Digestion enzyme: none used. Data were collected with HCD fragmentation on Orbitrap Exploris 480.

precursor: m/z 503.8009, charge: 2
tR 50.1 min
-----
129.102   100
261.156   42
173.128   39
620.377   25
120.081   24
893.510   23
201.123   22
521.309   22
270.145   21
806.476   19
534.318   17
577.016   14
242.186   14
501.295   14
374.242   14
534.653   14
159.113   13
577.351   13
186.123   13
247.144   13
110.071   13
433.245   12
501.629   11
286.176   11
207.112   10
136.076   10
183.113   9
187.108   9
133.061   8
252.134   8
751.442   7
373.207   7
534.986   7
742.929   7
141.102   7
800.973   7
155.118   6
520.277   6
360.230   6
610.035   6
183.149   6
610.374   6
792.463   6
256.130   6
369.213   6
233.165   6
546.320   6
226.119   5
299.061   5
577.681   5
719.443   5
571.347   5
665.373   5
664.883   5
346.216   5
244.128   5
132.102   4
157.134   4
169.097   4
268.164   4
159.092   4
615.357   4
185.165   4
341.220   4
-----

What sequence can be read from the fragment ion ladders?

Given a precursor m/z of 503.8009 and a charge of 2+, the neutral mass equals 1005.587 Da.

y ladder, starting at 19.018 for water plus a proton, read from the C-terminus:
y1 133.061: +114.043 = N
y2 261.156: +128.095 = K
y3 374.242: +113.086 = L/I
y4 521.309: +147.067 = F
y5 620.377: +99.068 = V
y6 719.443: +99.066 = V
y7 806.476: +87.033 = S
y8 893.510: +87.034 = S
Whole peptide (MH+) minus the last y ion: 113.08 = L/I

Answer: the peptide is LSSVVFIKN, with calculated mass 1005.586 Da. The masses do not tell L from I, so that choice is not read from the ladders.

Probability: 0.99
What each peak is:
120.08 → Imm-F
133.06 → y1
173.13 → a2
183.11 → b2-18
201.12 → b2
244.13 → y2-17
261.16 → y2
268.16 → int(SVV-18)
270.15 → b3-18
286.18 → int(SVV)
346.22 → int(VVF)
360.23 → y6^2
369.21 → b4-18
373.21 → int(SSVV)
374.24 → y3
433.25 → int(SVVF)
521.31 → y4
620.38 → y5
719.44 → y6
806.48 → y7
893.51 → y8